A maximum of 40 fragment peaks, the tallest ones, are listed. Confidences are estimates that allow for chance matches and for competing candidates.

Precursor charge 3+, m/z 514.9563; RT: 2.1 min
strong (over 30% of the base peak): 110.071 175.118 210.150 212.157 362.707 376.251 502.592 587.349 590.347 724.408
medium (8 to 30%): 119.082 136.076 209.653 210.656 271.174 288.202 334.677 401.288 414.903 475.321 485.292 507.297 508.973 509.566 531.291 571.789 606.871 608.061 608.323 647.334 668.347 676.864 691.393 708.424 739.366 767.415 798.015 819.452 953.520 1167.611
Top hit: (+304.21)-AVDTQHGEILR
Assignment confidence: 99%
Runners-up: nothing close
Molecular formula: C60[13C]7H112N18[15N]2O21
Theoretical neutral mass: 1541.8486 Da
Share of listed intensity explained: 55%
Bond coverage: 9 of 10
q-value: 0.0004
From protein: Scavenger receptor class A member 3 (SCARA3, Q6AZY7)
Order taken from the database: G7-E8
Peak labels: 110.071 = imm H, 175.118 = y1, 271.174 = y2-NH3, 288.202 = y2, 362.707 = y6²⁺, 376.251 = b1, 401.288 = y3, 475.321 = b2, 571.789 = b8²⁺, 587.349 = y5, 590.347 = b3, 691.393 = b4, 724.408 = y6, 819.452 = b5, 953.520 = y8, 1167.611 = y10

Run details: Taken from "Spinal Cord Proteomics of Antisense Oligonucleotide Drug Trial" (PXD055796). The analysed material came from Homo sapiens. Recorded for this sample: run type: fraction series; material: spinal cord tissue; extract: high-pH reversed-phase peptide fraction; fraction: 54. Protease: trypsin. MS/MS on Orbitrap Astral, fragmentation by HCD.